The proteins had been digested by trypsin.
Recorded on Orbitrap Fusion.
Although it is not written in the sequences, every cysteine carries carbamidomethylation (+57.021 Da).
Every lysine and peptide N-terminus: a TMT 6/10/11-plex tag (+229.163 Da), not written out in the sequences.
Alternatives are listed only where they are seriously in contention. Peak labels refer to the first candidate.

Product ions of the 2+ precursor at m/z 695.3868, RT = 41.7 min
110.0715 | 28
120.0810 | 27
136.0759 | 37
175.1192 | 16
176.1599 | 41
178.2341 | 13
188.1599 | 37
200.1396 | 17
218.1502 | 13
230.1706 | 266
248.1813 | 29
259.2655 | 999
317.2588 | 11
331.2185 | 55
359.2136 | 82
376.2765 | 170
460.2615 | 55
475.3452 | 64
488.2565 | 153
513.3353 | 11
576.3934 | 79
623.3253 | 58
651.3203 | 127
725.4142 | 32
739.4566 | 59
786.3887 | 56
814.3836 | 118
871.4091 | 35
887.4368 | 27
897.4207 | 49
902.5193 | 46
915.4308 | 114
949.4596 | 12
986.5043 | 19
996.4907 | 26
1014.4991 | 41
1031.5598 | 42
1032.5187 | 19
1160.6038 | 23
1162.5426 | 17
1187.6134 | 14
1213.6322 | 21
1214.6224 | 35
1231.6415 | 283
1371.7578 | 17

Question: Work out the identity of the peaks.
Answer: 376.28 [y1], 475.35 [y2], 576.39 [y3], 739.46 [y4], 902.52 [y5], 1031.56 [y6], 359.21 [b1], 488.26 [b2], 651.32 [b3], 814.38 [b4], 915.43 [b5], 1014.50 [b6], 897.42 [b5-H2O], 996.49 [b6-H2O], 331.22 [a1], 460.26 [a2], 623.33 [a3], 786.39 [a4], 887.44 [a5], 986.50 [a6], 136.08 [Y immonium], 230.17 [intact tag]

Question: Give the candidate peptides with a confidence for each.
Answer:
* EEYYTVK (near certain, 99%)

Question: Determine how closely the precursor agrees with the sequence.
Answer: Referenced to the computed m/z of 695.3869, the error is -0.2 ppm.

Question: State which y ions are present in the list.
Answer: y1, y2, y3, y4, y5 and y6.